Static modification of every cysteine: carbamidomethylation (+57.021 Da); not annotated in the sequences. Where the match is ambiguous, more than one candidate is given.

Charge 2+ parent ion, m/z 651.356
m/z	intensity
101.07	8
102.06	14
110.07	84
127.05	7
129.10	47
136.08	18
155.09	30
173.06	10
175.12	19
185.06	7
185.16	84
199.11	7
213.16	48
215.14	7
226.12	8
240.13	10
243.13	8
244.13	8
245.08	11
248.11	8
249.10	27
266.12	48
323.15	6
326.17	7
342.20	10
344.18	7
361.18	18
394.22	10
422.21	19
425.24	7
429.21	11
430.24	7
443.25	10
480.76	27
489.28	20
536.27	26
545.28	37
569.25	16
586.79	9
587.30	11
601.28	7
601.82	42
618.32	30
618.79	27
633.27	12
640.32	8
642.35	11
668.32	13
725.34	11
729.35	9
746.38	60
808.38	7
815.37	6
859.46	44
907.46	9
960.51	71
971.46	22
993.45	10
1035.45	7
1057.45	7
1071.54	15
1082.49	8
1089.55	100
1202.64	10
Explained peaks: 101.07: Q immonium, 102.06: E immonium, 175.12: y1, 185.16: a2, 213.16: b2, 215.14: int TL, 243.13: int LE, 326.17: int LET-H2O, 342.20: b3, 344.18: int LET, 361.18: y3, 425.24: b4-H2O, 430.24: y7(2+), 443.25: b4, 480.76: y8(2+), 489.28: y4, 536.27: y9-H2O(2+), 545.28: y9(2+), 601.82: y10(2+), 618.32: y5, 642.35: prec-H2O(2+), 729.35: y6-NH3, 746.38: y6, 859.46: y7, 960.51: y8, 1071.54: y9-H2O, 1089.55: y9, 1202.64: y10
Best hit: VLETLQEKGER
Match confidence: secure
Other contenders: none
Mods: none; Bonds covered: 9 of 10; Source protein: Glutamate--cysteine ligase catalytic subunit (GCLC, P48506); Position in protein: 74-84; Taxon: Homo sapiens; Precursor neutral mass: 1300.697 Da

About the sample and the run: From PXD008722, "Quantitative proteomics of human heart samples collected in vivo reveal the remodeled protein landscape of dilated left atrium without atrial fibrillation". Source species: Homo sapiens. Sample conditions: material: right atrium biopsy; clinical group: mitral valve regurgitation; fraction: 3. The digestion used trypsin. Spectra were recorded on Q Exactive using HCD fragmentation.